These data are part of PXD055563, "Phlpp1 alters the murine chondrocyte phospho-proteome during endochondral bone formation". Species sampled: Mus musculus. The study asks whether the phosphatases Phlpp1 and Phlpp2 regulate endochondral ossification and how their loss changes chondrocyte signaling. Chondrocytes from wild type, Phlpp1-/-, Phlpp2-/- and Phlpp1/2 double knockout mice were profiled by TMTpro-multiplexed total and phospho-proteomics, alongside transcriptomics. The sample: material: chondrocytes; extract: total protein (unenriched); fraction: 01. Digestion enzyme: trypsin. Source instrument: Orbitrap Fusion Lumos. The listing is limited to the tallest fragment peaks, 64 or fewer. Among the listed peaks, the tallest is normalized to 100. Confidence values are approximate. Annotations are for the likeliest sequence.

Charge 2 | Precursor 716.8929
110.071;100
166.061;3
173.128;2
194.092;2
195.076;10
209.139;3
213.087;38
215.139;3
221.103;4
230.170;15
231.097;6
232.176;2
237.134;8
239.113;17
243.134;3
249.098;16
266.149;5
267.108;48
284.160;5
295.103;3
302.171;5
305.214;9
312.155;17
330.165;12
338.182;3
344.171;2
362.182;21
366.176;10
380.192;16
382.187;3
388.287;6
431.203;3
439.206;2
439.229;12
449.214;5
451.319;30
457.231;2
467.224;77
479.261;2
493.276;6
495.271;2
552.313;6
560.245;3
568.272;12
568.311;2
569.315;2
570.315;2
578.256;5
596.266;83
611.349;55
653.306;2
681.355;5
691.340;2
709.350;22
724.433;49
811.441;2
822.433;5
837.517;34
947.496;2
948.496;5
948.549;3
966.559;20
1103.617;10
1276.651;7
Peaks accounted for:
mz,ion
110.071,immonium H
596.266,b5
467.224,b4
611.349,y2
724.433,y3
267.108,internal HE
213.087,b2-H2O
837.517,y4
451.319,y1
709.350,b6
362.182,internal HEI-H2O
966.559,y5
312.155,b3-H2O
239.113,internal HE-CO
380.192,internal HEI
249.098,internal HE-H2O
439.229,a4
330.165,b3
568.272,a5
366.176,internal VHE
1103.617,y6
305.214,tag ion
237.134,internal VH
231.097,b2
552.313,y6^2+
493.276,internal HEIL
302.171,a3
578.256,b5-H2O
822.433,b7
449.214,b4-H2O
681.355,a6
209.139,internal VH-CO
338.182,internal TVH
243.134,internal EI
948.549,y5-H2O
215.139,internal EI-CO
479.261,internal VHEI
691.340,b6-H2O
Shortlist: {"[Acetyl]-STVHEILC[Carbamidomethyl]K[TMTpro]": "99%"}
Calculated mass: 1431.7716 Da
Error: -0.3 ppm
Intensity explained: 89%
Bonds covered: 7 of 8
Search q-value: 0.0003
Source protein: Annexin A2 (Anxa2, P07356)
Residues: 2-10
Neutral mass: 1431.771 Da